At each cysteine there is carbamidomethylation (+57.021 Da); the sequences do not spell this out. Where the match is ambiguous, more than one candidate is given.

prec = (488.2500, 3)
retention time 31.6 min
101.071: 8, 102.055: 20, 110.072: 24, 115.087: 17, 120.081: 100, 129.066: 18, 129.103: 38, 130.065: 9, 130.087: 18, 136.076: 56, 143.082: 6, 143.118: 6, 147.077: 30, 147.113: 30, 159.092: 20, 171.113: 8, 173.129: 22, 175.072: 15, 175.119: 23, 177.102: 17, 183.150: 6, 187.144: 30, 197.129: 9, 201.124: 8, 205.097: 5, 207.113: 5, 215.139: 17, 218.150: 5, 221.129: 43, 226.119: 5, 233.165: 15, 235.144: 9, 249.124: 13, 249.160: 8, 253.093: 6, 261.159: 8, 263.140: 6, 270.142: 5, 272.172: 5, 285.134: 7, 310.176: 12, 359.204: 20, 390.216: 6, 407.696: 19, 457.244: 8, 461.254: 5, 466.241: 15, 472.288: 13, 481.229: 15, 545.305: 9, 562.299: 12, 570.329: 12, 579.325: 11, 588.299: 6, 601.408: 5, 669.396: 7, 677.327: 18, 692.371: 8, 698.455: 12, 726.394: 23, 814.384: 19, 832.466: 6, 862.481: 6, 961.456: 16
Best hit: SSLTLFHDTAGWK
Estimated confidence: very strong
Modified residues: none | Monoisotopic mass: 1461.7252 Da | Error: +2.0 ppm | Explained intensity: 41% | Bond coverage: 9 of 12 | Protein match: Armadillo type fold (EmuJ_000222600, A0A087W110) | Residues: 169-181
Annotated peaks:
- imm H, 110.072
- imm F, 120.081
- y1-H2O, 129.103
- y1-NH3, 130.087
- a2, 147.077
- y1, 147.113
- imm W, 159.092
- b2, 175.072
- b3-H2O, 270.142
- y3, 390.216
- y7^2, 407.696
- y4, 461.254
- y8^2, 481.229
- y5, 562.299
- y10^2, 588.299
- y6, 677.327
- y7, 814.384
- y8, 961.456

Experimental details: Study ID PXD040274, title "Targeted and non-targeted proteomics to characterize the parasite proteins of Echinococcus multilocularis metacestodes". Derived from Echinococcus multilocularis. The sample: material: metacestode vesicle tissue; method: nanoLC C18, Q Exactive, data-dependent label-free. Proteins were cut into peptides with trypsin. Fragmentation: HCD.